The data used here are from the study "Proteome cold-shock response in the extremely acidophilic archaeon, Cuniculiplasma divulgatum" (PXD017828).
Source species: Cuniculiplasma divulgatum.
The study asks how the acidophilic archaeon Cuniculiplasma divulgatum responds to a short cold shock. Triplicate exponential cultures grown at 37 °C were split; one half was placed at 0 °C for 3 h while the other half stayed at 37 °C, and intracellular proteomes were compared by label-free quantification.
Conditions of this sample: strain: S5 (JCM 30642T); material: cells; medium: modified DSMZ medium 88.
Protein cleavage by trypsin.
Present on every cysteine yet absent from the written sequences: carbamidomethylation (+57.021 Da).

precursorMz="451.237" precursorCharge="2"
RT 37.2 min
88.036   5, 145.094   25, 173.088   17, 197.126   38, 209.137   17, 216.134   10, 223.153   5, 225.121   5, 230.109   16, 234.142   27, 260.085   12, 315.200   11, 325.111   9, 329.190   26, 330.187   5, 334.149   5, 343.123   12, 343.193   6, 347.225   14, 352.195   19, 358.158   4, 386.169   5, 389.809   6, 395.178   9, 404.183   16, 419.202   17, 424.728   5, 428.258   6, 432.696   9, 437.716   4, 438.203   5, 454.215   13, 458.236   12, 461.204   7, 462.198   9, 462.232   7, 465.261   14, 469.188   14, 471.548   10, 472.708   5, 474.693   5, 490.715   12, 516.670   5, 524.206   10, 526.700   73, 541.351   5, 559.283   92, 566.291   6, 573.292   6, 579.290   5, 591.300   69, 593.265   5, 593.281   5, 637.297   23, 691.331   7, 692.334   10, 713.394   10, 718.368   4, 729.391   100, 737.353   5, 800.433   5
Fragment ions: 329.190 (y3 +PGR), 458.236 (y4 +E), 559.283 (y5 +T), 729.391 (y7 +GI), 800.433 (y8 +A), 230.109 (b3 +TAG), 343.193 (b4 +I), 573.292 (b6 +TE), 315.200 (a4)
Candidates, best first:
1. TAGITEPGR	good
Molecular formula: C37H64N12O14
Backbone bonds with an ion: 6 of 8
Protein match: Transcription elongation factor Spt4 (spt4, A0A1R4A7Y7)
Protein positions: 54-62
Organism: Cuniculiplasma divulgatum
Measured neutral mass: 900.459 Da
Residues whose order the peaks leave open: P7-R9